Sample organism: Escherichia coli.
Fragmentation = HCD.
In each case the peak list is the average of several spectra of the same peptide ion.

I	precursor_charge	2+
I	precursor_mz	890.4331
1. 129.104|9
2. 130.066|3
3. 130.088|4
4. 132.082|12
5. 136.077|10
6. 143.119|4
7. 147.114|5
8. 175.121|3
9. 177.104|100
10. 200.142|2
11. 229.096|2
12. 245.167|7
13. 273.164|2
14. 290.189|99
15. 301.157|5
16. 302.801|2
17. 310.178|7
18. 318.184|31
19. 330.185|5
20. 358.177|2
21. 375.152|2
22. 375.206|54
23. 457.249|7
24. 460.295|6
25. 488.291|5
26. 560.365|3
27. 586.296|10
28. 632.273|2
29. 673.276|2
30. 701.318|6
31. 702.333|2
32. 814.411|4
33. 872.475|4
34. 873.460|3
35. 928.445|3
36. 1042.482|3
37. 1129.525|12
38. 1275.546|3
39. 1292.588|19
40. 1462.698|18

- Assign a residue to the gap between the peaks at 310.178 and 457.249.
  The two peaks differ by 147.071; this matches phenylalanine (F), residue mass 147.068.

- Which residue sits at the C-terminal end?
  Lysine, symbol K.

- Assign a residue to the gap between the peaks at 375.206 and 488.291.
  A gap of 113.085 fits leucine or isoleucine (L/I), residue mass 113.084.

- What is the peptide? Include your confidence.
  [+57.0215]-FLGIYSNNLDEFYK 99%

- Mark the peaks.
  a1 = 177.10; a2 = 290.19; b3 = 375.21; b2 = 318.18; y10 = 1292.59; y12 = 1462.70; y9 = 1129.53; y4 = 586.30; imm. Y = 136.08; y1-H2O = 129.10; y3 = 457.25; y2 = 310.18; y5 = 701.32; a4 = 460.30; y1 = 147.11; b4 = 488.29; y1-NH3 = 130.09; y6 = 814.41; y8 = 1042.48; y7 = 928.45; y5 13C = 702.33; int. NN = 229.10

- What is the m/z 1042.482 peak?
  The signal at m/z 1042.482 is annotated y8: the last 8 residues (NNLDEFYK), charge 1+.